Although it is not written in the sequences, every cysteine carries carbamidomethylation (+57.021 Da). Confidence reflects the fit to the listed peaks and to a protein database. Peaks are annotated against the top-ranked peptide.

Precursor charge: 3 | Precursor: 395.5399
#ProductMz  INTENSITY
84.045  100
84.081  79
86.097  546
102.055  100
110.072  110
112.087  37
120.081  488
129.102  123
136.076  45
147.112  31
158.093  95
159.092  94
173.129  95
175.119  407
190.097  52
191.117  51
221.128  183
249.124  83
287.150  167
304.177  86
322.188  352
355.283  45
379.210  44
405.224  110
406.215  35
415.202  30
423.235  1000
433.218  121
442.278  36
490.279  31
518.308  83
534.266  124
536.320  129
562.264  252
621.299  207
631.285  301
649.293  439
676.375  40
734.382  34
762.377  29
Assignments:
175.119 y(1) +R
322.188 y(2) +F
423.235 y(3) +T
536.320 y(4) +L
304.177 b(2) +FR
433.218 b(3) +E
562.264 b(4) +E
649.293 b(5) +S
762.377 b(6) +L
158.093 y(1)-NH3
518.308 y(4)-H2O
734.382 y(6)-H2O
287.150 b(2)-NH3
631.285 b(5)-H2O
405.224 a(3)
534.266 a(4)
621.299 a(5)
221.128 internal TF-CO
249.124 internal TF
84.045 Imm-E-H2O
86.097 Imm-L/I
102.055 Imm-E
112.087 Imm-R-NH3
120.081 Imm-F
Top candidate: FREESLTFR
Probability correct: 99%
Alternative assignments: none
Modified residues: none; Share of listed intensity explained: 85%; Bonds covered: 7 of 8; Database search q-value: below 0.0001; Source protein: Translation initiation factor RLI1 (BJF96_g2267, A0A2J8FH01); Position in protein: 327-335

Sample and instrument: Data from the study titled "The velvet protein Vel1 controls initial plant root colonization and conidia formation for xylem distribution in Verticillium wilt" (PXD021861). Sample from Verticillium dahliae JR2. Conditions of this sample: strain: JR2; material: mycelium; medium: potato dextrose medium; time: 72 h growth; extract: GFP-Trap affinity pull-down. Proteins were cut into peptides with trypsin. Source instrument: Q Exactive HF. Processing: isotope clusters collapsed and converted to charge 1; other peaks left as measured.